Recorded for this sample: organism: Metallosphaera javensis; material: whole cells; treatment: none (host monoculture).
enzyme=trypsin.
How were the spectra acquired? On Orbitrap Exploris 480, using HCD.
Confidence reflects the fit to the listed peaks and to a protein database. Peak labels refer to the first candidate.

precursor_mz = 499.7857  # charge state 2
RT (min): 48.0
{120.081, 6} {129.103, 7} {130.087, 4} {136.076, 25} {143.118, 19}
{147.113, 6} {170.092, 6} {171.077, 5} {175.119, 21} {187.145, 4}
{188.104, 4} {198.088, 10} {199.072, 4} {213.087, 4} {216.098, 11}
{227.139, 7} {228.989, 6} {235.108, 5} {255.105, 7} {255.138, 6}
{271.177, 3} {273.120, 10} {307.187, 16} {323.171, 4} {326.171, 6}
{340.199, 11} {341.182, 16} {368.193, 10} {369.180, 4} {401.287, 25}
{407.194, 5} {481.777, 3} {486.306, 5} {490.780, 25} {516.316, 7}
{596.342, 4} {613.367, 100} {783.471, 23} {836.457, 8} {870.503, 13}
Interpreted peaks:
175.119	y1 +R
401.287	y3 +LL
516.316	y4 +D
613.367	y5 +P
307.187	y5^2
783.471	y7 +GI
870.503	y8 +S
216.098	b2 +QS
273.120	b3 +G
271.177	y2-NH3
596.342	y5-NH3
198.088	b2-H2O
199.072	b2-NH3
368.193	b4-H2O
369.180	b4-NH3
188.104	a2
490.780	prec-H2O^2
213.087	int PD
326.171	int IPD
Candidate: QSGIPDLLR, secure
Monoisotopic mass: 997.5556 Da
Error: +1.2 ppm
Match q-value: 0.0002
Measured neutral mass: 997.557 Da